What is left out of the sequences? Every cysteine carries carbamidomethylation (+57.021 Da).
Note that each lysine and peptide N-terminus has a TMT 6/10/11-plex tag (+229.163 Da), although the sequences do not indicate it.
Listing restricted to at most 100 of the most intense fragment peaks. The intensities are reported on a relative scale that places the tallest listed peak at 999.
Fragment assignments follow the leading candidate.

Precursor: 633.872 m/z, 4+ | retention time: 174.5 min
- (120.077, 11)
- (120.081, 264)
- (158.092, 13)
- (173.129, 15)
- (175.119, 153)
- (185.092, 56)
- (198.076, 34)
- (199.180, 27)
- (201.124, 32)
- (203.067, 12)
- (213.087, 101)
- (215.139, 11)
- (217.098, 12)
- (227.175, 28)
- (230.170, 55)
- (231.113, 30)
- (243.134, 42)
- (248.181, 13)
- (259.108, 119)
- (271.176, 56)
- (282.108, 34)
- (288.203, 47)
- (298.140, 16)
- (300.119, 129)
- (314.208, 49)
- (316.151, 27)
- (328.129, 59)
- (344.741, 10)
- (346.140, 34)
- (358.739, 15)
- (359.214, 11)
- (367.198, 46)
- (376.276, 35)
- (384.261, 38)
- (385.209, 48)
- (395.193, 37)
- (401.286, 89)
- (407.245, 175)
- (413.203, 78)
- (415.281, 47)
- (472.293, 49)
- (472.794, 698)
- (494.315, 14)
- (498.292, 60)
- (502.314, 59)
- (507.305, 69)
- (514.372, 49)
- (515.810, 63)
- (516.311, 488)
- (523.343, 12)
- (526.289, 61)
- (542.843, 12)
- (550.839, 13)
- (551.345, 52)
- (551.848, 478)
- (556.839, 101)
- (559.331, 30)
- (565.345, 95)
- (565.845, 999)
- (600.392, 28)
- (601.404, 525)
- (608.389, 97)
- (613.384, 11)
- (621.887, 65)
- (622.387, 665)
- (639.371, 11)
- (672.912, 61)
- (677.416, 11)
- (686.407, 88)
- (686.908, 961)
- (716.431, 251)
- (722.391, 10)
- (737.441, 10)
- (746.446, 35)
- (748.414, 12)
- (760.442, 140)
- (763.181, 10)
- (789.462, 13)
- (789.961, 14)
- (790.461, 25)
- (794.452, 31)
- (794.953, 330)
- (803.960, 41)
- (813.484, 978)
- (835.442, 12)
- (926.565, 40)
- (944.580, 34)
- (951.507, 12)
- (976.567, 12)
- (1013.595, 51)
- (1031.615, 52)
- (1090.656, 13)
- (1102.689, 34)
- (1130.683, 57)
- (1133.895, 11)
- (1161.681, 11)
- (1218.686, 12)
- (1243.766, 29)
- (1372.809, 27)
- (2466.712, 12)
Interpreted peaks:
* 175.119 = y1+ +R
* 288.203 = y2+ +I
* 401.286 = y3+ +L
* 514.372 = y4+ +L
* 601.404 = y5+ +S
* 716.431 = y6+ +D
* 813.484 = y7+ +P
* 407.245 = y7++
* 926.565 = y8+ +I
* 1013.595 = y9+ +S
* 507.305 = y9++
* 794.953 = y14++
* 359.214 = b1+ +E
* 358.739 = b2++ +K
* 415.281 = b3++ +L
* 944.580 = b4+ +D
* 472.794 = b4++
* 1031.615 = b5+ +S
* 516.311 = b5++
* 1130.683 = b6+ +V
* 565.845 = b6++
* 1243.766 = b7+ +I
* 622.387 = b7++
* 1372.809 = b8+ +E
* 686.908 = b8++
* 760.442 = b9++ +F
* 803.960 = b10++ +S
* 158.092 = y1-NH3+
* 271.176 = y2-NH3+
* 384.261 = y3-NH3+
* 556.839 = b6-H2O++
* 613.384 = b7-H2O++
* 1102.689 = a6+
* 173.129 = int(SI-CO)
* 185.092 = int(PD-CO)
* 199.180 = int(LL-CO)
* 201.124 = int(SI)
* 203.067 = int(DS)
* 213.087 = int(PD)
* 215.139 = int(IE-CO)
* 227.175 = int(LL)
* 243.134 = int(IE)
* 282.108 = int(PDS-H2O)
* 298.140 = int(LDS-H2O)
* 300.119 = int(PDS)
* 314.208 = int(SLL)
* 316.151 = int(LDS)
* 413.203 = int(SIPD)
* 526.289 = int(PDSLL)
* 639.371 = int(PDSLLI)
* 120.081 = imm(F)
* 230.170 = intact tag
Candidate: EKLDSVIEFSIPDSLLIR, very strong
Modified residues: only the fixed ones
Theoretical neutral mass: 2531.4616 Da
Intensity explained: 80%
Backbone bonds with an ion: 17 of 17
From protein: Adenylate kinase 2, mitochondrial (AK2, P54819)
Protein positions: 120-137
Species: Homo sapiens
Neutral mass: 2531.459 Da
Order not shown by the fragments: none

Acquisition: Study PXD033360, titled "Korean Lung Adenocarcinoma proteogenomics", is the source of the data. Sampled organism(s): Homo sapiens. Recorded for this sample: material: lung tissue; clinical group: never-smoker lung adenocarcinoma without EGFR or ALK alteration; extract: tryptic peptides, high-pH reversed-phase fraction, global proteome; fraction: 7. The proteins were cleaved with trypsin. The spectra come from Q Exactive, and fragmentation was by HCD.